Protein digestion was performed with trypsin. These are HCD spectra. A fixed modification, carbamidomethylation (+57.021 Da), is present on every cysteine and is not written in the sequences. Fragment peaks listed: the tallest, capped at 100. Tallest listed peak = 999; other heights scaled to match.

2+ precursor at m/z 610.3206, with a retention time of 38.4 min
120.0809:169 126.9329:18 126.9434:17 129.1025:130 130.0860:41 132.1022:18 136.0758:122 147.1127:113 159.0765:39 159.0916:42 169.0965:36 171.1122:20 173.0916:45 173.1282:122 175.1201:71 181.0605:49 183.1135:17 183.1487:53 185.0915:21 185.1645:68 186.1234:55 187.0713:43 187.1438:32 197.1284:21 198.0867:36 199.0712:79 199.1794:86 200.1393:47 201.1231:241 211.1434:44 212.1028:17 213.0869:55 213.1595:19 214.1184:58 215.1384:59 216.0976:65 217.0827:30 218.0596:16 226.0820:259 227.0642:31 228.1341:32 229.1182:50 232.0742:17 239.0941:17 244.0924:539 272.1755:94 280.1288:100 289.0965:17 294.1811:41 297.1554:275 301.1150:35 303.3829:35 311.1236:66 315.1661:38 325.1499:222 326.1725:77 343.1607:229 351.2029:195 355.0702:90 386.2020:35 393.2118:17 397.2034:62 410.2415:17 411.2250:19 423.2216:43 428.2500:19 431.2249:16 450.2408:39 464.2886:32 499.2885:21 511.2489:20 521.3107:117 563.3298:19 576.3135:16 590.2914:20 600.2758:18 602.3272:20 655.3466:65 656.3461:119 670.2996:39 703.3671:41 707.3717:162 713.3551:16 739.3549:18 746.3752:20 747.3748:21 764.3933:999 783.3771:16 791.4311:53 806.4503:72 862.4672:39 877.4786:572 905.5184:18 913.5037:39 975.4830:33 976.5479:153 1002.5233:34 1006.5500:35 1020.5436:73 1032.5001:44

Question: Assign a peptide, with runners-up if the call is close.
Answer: ENVLGGEGIGFK
Reliability: 0.99
Other contenders: none found

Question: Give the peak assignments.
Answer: F immonium (120.0809), y1-H2O (129.1025), y1-NH3 (130.0860), y1 (147.1127), int. GE-CO (159.0765), int. LG (171.1122), int. VL-CO (185.1645), int. NV-CO (186.1234), int. GE (187.0713), int. VL (213.1595), int. NV (214.1184), a2 (216.0976), b2-H2O (226.0820), b2-NH3 (227.0642), int. LGG (228.1341), b2 (244.0924), y2 (294.1811), int. GGEG (301.1150), a3 (315.1661), b3-H2O (325.1499), b3 (343.1607), y3 (351.2029), y4 (464.2886), y5 (521.3107), y7 (707.3717), y8 (764.3933), y9 (877.4786), y10 (976.5479)

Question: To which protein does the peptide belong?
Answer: Medium-chain specific acyl-CoA dehydrogenase, mitochondrial (AWC38_SpisGene17128, A0A2B4RNW2), residues 270 to 281.

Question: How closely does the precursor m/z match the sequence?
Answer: Referenced to the computed m/z of 610.3195, the error is +1.8 ppm.

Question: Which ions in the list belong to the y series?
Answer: y1, y2, y3, y4, y5, y7, y8, y9 and y10.